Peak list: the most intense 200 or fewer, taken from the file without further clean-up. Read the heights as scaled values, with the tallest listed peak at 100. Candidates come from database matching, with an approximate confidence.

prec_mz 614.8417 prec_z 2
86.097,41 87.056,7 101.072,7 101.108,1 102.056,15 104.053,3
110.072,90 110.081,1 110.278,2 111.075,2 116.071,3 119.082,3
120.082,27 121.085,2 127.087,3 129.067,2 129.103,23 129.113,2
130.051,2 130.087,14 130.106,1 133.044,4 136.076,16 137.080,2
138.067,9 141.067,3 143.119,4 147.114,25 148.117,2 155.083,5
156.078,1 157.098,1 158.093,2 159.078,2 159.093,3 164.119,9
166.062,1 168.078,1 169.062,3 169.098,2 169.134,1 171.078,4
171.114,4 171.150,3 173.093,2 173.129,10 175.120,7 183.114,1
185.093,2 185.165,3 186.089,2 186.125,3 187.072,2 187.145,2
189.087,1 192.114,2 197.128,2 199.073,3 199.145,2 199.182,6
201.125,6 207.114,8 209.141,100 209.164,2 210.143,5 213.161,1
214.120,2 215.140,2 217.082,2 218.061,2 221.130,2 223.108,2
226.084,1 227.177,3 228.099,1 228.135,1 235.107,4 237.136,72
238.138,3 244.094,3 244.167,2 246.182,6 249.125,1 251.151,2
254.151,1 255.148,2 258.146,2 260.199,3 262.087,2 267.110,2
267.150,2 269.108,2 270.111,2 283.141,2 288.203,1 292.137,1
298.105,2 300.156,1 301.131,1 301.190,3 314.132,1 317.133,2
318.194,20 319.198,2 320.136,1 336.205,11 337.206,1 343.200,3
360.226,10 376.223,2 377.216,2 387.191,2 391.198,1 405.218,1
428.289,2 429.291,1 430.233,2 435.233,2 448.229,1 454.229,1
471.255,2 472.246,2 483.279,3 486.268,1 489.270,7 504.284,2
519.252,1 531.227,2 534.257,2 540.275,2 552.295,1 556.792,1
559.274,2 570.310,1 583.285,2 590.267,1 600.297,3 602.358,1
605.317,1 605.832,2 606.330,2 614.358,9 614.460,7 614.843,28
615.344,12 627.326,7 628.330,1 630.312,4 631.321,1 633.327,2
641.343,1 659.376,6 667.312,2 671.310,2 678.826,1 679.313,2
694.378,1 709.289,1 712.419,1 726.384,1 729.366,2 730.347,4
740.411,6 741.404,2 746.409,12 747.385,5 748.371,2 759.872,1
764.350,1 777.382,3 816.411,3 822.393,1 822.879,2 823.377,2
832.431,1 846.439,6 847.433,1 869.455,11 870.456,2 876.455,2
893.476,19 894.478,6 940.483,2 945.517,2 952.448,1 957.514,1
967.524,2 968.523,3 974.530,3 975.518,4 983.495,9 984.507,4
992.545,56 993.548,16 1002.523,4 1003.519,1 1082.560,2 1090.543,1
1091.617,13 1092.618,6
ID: HVVFSGLENVK (99%)
Formula: C56H89N15O16
Mass error: +6.2 ppm
Intensity explained: 71%
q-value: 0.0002
Labelled peaks:
209.141: a2
110.072: imm(H)
237.136: b2
992.545: y9
86.097: imm(L/I)
614.843: p++
120.082: imm(F)
147.114: y1
129.103: y1-H2O
318.194: b3-H2O
893.476: y8
993.548: y9 isotope
102.056: imm(E)
130.087: y1-NH3
1091.617: y10
615.344: p++ isotope
746.409: y7
336.205: b3
869.455: b8
360.226: y3
983.495: b9
207.114: int(FS-CO)
87.056: imm(N)
627.326: b6
489.270: y4
659.376: y6
894.478: y8 isotope
246.182: y2
1092.618: y10 isotope
740.411: b7
210.143: a2 isotope
171.114: int(GL)
143.119: int(GL-CO)
975.518: y9-NH3
984.507: b9 isotope
235.107: int(FS)
244.094: int(EN)
483.279: b4
974.530: y9-H2O
238.138: b2 isotope
186.125: int(NV-CO)
171.150: int(VV-CO)
343.200: y3-NH3
870.456: b8 isotope
258.146: int(SGL)
606.330: p-NH3++
605.832: p-H2O++
121.085: imm(F) isotope
111.075: imm(H) isotope
387.191: int(SGLE)
471.255: y4-H2O
1082.560: b10
148.117: y1 isotope
876.455: y8-NH3
435.233: b8++
214.120: int(NV)
199.145: int(VV)
472.246: y4-NH3
319.198: b3-H2O isotope
570.310: b5
391.198: int(VFSG)
628.330: b6 isotope
337.206: b3 isotope
300.156: int(GLE)
226.084: int(EN-H2O)
712.419: a7
602.358: y5
552.295: b5-H2O
101.108: imm(K)
405.218: int(FSGL)

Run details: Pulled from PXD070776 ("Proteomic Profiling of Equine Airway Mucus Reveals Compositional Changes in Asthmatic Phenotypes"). This sample is of Equus caballus origin. The sample: material: airway mucus from bronchoalveolar lavage fluid; extract: Alcian Blue precipitated mucus pellet, FASP tryptic digest. The digestion used trypsin. The spectra come from Q Exactive HF, and fragmentation was by HCD.